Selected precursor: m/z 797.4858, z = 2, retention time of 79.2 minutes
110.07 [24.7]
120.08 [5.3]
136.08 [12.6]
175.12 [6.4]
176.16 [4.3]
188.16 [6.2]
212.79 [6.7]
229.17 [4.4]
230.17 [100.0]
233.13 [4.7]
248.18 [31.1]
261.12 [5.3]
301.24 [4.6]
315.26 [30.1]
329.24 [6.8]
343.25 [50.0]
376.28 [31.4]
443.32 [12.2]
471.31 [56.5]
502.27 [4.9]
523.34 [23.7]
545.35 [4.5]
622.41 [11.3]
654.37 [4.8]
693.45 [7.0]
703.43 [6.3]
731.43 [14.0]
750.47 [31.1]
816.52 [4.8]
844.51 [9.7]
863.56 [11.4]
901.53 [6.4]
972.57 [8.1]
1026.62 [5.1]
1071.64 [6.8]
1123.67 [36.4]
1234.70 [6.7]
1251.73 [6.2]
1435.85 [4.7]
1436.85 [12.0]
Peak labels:
m/z 376.28: y1 +K[TMT6plex]
m/z 523.34: y2 +F
m/z 622.41: y3 +V
m/z 693.45: y4 +A
m/z 750.47: y5 +G
m/z 863.56: y6 +I
m/z 1026.62: y7 +Y
m/z 1123.67: y8 +P
m/z 1251.73: y9 +Q
m/z 343.25: b1 +[TMT6plex]-I
m/z 471.31: b2 +Q
m/z 731.43: b4 +PY
m/z 844.51: b5 +I
m/z 901.53: b6 +G
m/z 972.57: b7 +A
m/z 1071.64: b8 +V
m/z 1234.70: y9-NH3
m/z 315.26: a1
m/z 443.32: a2
m/z 703.43: a4
m/z 816.52: a5
m/z 233.13: internal PY-CO
m/z 261.12: internal PY
m/z 502.27: internal QPYI
m/z 120.08: imm F
m/z 136.08: imm Y
m/z 230.17: whole tag
Top hit: [TMT6plex]-IQPYIGAVFK[TMT6plex]
Conf.: secure, 99%
Theoretical neutral mass: 1592.9696 Da; Error: -7.9 ppm; Matched intensity: 81%; Backbone bonds with an ion: 9 of 9; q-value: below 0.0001; Neutral mass: 1592.957 Da

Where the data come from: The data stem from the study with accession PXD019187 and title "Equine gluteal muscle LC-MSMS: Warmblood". The specimen is from Equus caballus. Sample details: strain: Warmblood; material: gluteus medius muscle; mixed groups: myofibrillar myopathy and control horses in one TMT10 set; extract: RIPA buffer protein extract, tryptic peptides. Cleaved with trypsin. MS instrument: Q Exactive HF.